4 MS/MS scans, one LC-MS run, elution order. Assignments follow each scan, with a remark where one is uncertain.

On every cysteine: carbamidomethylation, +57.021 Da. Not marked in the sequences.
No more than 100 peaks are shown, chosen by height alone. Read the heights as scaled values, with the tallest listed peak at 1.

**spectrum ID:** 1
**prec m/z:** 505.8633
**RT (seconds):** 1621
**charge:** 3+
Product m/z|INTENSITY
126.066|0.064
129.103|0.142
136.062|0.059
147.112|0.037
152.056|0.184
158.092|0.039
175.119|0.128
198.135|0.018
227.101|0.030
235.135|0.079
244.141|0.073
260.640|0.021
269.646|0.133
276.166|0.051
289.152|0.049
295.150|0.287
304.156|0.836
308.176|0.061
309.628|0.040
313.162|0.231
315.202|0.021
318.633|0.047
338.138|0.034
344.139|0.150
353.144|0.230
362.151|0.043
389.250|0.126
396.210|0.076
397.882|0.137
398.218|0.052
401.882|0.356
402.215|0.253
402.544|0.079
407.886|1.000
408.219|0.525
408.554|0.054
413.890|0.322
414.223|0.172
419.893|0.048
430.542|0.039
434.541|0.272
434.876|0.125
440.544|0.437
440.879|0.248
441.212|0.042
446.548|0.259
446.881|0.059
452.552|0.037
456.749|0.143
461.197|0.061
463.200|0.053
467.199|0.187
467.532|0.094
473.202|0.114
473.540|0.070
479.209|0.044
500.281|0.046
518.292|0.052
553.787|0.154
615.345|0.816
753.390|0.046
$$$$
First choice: RSS(ph)RS(ph)S(ph)PELTR [0.80]; or RS(ph)SRS(ph)S(ph)PELTR [0.10]
The fragments leave the site open.
Protein's organism: Homo sapiens
Measured neutral mass: 1514.568 Da
Fragment assignments for the leading candidate: y1 = 175.119, y2 = 276.166, y3 = 389.250, y4 = 518.292, y5 = 615.345, y5^2+ = 308.176, b2 = 244.141, y1-NH3 = 158.092, y4-H2O = 500.281, b3-H3PO4 = 313.162, b4-H3PO4^2+ = 235.135, b5-H3PO4^2+ = 318.633, parent-H3PO4^3+ = 473.202, parent-H3PO4^3+ isotope = 473.540

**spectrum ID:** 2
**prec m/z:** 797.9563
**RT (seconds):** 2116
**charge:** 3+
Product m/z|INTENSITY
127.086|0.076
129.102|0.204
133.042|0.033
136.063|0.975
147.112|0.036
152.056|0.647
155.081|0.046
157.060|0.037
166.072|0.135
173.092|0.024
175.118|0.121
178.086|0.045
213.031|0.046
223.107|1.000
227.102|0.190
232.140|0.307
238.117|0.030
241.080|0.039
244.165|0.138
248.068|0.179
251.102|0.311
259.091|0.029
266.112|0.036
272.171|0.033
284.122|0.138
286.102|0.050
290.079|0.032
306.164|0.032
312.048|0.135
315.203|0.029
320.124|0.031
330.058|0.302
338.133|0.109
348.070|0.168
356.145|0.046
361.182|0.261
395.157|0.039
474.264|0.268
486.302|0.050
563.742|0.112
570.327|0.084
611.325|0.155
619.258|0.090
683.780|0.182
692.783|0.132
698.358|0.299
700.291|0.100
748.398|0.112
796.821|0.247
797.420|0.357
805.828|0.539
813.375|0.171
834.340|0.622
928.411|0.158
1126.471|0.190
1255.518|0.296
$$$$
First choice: SYSCEGPEEES(ph)EDDSHLEGR [0.99]
Error: -0.5 ppm
Intensity explained: 58%
Bonds covered: 10 of 19
Protein's organism: Homo sapiens
Measured neutral mass: 2390.847 Da
Cleavage: one end was not made by the enzyme
Fragment assignments: y1 = 175.118, y2 = 232.140, y3 = 361.182, y4 = 474.264, y5 = 611.325, y5^2+ = 306.164, y6 = 698.358, y7 = 813.375, y8 = 928.411, b2 = 251.102, b3 = 338.133, y10-H3PO4 = 1126.471, y10-H3PO4^2+ = 563.742, y11-H3PO4 = 1255.518, y12-H3PO4^2+ = 692.783, y14-H3PO4^2+ = 805.828, y15-H3PO4^2+ = 834.340, b3-H2O = 320.124, a2 = 223.107, GP-CO internal = 127.086, GP internal = 155.081, PE internal = 227.102, EE-H2O internal = 241.080, SC internal = 248.068, EE internal = 259.091, EGP-H2O internal = 266.112, EGP internal = 284.122, CE internal = 290.079, PEE internal = 356.145, imm C(cam) = 133.042

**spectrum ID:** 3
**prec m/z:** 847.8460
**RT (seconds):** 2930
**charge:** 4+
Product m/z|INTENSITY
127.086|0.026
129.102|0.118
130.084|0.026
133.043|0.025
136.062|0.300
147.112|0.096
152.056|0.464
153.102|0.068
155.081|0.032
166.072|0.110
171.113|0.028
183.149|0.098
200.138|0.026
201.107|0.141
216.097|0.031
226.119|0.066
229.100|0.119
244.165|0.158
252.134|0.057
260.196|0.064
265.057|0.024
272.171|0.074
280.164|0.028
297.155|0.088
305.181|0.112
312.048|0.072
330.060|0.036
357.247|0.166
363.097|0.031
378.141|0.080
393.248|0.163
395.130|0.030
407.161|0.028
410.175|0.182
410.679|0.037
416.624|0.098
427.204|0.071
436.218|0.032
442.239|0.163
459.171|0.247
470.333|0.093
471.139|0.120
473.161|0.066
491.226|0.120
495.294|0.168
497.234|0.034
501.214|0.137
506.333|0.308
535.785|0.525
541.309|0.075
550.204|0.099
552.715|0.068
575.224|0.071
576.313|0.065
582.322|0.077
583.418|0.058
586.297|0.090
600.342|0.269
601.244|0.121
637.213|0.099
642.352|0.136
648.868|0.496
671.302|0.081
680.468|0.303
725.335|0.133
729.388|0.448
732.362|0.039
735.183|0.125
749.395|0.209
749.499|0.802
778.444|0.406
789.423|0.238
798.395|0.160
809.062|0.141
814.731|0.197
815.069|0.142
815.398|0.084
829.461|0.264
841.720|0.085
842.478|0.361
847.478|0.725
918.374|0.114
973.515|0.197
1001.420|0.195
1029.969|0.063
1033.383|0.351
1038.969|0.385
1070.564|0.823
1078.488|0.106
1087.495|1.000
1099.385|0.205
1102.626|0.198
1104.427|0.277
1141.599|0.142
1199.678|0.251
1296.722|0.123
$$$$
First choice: S(ph)PHS(ph)PS(ph)PIATPPSQSSSCSDAPMLSTVHSAK [0.90]
Error: -1.2 ppm
Intensity explained: 34%
Bonds covered: 13 of 30
Protein's organism: Homo sapiens
Measured neutral mass: 3387.355 Da
Fragment assignments: y1 = 147.112, y3 = 305.181, y4 = 442.239, y5 = 541.309, y6 = 642.352, y7 = 729.388, y8 = 842.478, y9 = 973.515, y10 = 1070.564, y10^2+ = 535.785, y11 = 1141.599, y20^2+ = 1038.969, y21^2+ = 1087.495, y21^3+ = 725.335, b2 = 265.057, y1-H2O = 129.102, y1-NH3 = 130.084, y2-H2O = 200.138, y20-H2O^2+ = 1029.969, y21-H2O^2+ = 1078.488, b4-H3PO4 = 471.139, b6-H3PO4 = 735.183, b7-H3PO4^2+ = 416.624, b8-H3PO4^2+ = 473.161, CSD internal = 363.097, S(ph)PI internal = 378.141, PPSQS internal = 497.234, imm C(cam) = 133.043

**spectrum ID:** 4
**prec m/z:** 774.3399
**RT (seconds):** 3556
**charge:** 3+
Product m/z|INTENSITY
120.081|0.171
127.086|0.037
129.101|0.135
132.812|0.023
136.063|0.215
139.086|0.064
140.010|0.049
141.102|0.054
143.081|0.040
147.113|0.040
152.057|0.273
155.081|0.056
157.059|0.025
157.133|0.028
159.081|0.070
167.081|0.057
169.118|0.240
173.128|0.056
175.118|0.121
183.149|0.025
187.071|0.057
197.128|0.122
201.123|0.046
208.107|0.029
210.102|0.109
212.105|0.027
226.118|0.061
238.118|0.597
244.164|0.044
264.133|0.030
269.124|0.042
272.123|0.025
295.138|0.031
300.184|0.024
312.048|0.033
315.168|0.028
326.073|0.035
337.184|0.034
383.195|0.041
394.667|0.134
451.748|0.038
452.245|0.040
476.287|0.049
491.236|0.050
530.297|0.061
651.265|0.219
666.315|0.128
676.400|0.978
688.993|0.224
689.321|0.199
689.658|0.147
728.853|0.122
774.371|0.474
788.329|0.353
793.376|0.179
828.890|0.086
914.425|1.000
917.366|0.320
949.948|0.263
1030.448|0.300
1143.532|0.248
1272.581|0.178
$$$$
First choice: ASS(ph)PAGGGAEALELLEHCGVCR [0.60]; or AS(ph)SPAGGGAEALELLEHCGVCR [0.35]
The fragments leave the site open.
Protein's organism: Homo sapiens
Measured neutral mass: 2319.998 Da
Fragment assignments for the leading candidate: y1 = 175.118, y4 = 491.236, y5 = 651.265, y6 = 788.329, y6^2+ = 394.667, y7 = 917.366, y8 = 1030.448, y9 = 1143.532, y10 = 1272.581, y12^2+ = 728.853, y13^2+ = 793.376, y14^2+ = 828.890, y17^2+ = 914.425, y18^2+ = 949.948, b3 = 326.073, PAG internal = 226.118, AEA internal = 272.123

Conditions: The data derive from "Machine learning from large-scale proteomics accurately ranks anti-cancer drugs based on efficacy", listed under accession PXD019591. Biological source: Homo sapiens. Recorded for this sample: material: cancer cell line. Peptides were produced with trypsin as the protease. Mass spectrometer used: Q Exactive Plus.